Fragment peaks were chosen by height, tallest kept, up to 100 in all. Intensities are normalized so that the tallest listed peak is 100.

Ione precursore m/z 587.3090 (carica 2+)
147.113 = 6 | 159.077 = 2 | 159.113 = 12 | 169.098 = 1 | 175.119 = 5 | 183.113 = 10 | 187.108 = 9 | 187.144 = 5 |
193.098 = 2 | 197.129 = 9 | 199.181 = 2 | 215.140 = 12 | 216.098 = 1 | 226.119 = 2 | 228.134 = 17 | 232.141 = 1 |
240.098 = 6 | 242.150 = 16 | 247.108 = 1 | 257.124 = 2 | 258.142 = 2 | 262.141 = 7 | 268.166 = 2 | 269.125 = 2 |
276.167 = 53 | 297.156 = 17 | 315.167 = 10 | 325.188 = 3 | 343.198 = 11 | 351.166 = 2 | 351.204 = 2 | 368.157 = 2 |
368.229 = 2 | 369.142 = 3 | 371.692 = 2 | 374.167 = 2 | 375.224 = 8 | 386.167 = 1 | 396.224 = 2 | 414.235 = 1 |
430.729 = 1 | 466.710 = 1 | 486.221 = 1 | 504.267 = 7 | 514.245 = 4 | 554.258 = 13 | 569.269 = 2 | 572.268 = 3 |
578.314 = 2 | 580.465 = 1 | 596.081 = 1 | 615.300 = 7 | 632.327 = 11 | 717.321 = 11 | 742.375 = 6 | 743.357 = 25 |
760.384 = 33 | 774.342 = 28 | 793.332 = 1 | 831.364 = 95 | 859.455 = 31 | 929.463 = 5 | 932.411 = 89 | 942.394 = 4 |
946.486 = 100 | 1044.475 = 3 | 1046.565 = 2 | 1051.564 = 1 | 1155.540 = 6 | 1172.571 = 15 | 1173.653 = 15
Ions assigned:
147.113 y1
228.134 b3
262.141 y2
297.156 b4-H2O
315.167 b4
368.157 internal QQE-H2O
371.692 y6-H2O++
375.224 y3
386.167 internal QQE
396.224 b5-H2O
414.235 b5
486.221 internal QELD
504.267 y4
615.300 y5-NH3
632.327 y5
742.375 y6-H2O
743.357 y6-NH3
760.384 y6
859.455 y7
929.463 y8-NH3
946.486 y8
Sequence: GAVSVQQELDK
Est. probability: 0.99
Mass error: -0.2 ppm; Bonds covered: 8 of 10; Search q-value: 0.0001; Organism: Mus musculus; Neutral mass: 1172.603 Da; Order not shown by the fragments: G1-V3

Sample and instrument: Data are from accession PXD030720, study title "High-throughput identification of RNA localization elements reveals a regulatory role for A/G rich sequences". The specimen is from Mus musculus. Experimental condition: material: RNA pull-down eluate from differentiated neuronal cell lysate; extract: desthiobiotinylated RNA affinity purification. Digested with trypsin. Mass spectrometer used: Q Exactive HF. The peak lists were processed by MaxQuant, which moves fragments of known charge to their 1+ m/z.